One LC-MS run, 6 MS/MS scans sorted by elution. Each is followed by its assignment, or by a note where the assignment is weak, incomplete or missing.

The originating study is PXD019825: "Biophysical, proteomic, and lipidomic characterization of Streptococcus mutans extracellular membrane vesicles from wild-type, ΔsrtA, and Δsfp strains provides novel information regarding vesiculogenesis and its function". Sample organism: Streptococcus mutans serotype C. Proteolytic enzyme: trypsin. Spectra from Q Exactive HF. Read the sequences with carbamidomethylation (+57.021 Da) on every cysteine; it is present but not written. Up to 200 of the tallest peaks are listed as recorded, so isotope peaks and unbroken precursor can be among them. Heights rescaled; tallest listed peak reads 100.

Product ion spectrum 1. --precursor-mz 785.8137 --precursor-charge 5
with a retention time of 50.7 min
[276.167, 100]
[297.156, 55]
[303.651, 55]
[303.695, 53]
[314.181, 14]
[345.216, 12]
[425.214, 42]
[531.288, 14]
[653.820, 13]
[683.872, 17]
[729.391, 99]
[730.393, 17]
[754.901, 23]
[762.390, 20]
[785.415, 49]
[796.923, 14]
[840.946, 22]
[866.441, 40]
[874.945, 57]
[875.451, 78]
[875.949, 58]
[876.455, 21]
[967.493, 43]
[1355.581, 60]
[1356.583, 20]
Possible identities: no reliable match

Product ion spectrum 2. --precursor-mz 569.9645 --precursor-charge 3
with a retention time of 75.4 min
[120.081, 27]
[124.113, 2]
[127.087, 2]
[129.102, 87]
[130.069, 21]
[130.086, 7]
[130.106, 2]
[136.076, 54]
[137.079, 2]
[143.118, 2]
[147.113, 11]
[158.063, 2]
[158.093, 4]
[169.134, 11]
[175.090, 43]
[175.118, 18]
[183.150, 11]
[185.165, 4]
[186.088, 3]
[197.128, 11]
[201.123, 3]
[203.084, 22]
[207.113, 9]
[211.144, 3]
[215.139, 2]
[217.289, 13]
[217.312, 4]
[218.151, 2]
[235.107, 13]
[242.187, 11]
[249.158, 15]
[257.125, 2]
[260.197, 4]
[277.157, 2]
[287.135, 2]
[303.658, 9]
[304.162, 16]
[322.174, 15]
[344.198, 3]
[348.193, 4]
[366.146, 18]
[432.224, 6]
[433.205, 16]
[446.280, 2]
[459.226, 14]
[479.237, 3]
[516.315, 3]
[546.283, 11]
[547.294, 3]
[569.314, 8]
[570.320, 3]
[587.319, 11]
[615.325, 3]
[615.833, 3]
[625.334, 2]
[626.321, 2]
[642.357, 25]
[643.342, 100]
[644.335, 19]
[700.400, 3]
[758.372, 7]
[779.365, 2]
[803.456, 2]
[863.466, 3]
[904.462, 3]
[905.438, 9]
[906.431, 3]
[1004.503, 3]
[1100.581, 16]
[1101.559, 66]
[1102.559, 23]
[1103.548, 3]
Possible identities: no confident match

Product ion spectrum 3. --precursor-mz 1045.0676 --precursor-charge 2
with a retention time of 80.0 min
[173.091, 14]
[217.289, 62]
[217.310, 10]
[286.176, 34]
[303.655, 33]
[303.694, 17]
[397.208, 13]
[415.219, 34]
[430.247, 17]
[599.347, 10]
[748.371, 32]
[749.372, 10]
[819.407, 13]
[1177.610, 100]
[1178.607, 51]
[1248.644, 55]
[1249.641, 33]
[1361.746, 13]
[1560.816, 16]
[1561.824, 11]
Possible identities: no reliable match

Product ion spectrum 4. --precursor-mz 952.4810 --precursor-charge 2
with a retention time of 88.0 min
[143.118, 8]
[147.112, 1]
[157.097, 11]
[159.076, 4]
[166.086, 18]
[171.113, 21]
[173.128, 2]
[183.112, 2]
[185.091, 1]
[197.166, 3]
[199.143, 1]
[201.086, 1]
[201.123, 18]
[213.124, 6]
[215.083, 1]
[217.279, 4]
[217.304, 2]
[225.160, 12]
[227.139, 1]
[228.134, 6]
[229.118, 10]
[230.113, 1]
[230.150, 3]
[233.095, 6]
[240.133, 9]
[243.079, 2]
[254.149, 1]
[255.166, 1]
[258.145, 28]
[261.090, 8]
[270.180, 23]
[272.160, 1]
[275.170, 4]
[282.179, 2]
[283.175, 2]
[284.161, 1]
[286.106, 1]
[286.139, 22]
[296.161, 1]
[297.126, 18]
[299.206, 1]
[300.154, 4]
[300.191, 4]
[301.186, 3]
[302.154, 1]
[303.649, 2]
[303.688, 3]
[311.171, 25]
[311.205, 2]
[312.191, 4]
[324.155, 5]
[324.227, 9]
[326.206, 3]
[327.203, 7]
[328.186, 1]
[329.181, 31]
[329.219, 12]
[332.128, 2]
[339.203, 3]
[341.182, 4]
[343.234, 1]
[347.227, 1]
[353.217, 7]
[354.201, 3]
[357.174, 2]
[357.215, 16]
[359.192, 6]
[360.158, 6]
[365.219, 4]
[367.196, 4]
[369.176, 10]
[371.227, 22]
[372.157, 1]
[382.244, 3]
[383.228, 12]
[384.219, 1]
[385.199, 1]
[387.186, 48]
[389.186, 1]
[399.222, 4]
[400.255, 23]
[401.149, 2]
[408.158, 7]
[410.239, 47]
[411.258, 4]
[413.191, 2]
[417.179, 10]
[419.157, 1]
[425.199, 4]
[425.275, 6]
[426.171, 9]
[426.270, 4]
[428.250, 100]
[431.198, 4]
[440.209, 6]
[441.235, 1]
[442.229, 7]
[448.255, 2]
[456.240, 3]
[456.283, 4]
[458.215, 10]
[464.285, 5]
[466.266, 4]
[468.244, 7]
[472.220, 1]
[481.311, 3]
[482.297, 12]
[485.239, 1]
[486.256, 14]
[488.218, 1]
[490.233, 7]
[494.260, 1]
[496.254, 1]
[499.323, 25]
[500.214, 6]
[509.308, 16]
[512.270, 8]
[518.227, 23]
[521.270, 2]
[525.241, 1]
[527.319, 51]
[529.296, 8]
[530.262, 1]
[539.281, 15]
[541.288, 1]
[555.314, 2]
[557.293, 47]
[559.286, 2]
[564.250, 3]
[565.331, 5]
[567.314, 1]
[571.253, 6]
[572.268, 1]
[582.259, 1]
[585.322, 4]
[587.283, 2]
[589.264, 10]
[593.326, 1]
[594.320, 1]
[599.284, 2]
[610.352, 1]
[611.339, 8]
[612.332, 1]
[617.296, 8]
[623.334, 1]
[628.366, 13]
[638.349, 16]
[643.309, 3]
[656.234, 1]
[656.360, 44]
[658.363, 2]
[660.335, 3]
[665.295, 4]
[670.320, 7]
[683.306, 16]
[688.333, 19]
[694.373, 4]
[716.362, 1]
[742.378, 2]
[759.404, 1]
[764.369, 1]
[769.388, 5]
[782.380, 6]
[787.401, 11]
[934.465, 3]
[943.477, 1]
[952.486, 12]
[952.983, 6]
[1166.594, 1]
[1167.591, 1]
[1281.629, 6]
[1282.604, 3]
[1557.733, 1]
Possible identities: no peptide assigned

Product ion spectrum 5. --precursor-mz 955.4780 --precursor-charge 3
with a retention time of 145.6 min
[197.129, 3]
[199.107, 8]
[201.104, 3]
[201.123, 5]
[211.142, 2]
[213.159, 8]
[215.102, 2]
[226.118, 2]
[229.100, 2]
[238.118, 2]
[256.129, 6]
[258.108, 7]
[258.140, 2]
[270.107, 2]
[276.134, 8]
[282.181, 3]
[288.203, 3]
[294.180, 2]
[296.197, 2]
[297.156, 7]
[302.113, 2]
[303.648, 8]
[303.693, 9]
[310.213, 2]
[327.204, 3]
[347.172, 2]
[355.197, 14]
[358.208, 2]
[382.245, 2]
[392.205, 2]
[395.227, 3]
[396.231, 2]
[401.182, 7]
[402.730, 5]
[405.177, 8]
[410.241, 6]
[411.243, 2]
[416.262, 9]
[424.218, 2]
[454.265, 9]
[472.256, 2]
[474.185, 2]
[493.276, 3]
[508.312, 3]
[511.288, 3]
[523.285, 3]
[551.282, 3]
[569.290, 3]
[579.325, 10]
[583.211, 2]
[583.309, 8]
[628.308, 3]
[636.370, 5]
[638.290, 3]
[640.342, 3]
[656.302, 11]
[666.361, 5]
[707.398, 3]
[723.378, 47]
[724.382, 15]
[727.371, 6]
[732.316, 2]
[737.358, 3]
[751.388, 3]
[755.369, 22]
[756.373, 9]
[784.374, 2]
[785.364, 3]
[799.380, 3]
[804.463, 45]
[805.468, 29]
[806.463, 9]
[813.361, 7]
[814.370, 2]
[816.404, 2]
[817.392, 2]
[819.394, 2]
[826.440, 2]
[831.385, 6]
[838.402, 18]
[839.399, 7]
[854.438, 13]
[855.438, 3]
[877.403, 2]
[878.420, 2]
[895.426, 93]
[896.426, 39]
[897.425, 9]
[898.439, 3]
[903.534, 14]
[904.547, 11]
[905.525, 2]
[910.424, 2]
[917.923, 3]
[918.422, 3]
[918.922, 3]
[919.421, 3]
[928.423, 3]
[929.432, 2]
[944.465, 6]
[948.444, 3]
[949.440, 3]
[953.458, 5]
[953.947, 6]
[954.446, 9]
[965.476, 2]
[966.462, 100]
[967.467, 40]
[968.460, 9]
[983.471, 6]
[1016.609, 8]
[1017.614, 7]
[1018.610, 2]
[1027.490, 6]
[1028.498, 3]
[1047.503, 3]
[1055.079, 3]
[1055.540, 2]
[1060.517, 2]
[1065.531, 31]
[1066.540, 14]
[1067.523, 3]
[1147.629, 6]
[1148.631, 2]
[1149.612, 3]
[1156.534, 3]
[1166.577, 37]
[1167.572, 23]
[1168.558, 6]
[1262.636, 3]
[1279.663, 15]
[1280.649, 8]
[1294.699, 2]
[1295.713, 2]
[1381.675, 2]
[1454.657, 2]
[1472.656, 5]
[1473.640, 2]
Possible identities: no peptide assigned

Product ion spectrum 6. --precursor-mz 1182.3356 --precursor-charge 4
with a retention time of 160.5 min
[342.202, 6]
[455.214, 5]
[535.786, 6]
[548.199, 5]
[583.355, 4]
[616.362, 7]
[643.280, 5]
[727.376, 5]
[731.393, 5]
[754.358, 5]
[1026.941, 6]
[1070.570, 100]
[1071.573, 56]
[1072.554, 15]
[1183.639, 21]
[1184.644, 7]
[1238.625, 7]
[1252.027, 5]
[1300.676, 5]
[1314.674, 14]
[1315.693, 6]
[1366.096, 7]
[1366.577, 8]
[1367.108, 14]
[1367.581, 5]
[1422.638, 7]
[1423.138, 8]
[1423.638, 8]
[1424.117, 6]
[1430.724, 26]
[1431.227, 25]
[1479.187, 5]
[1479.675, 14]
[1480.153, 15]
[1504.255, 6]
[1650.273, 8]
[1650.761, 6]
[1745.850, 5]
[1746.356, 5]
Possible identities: no reliable match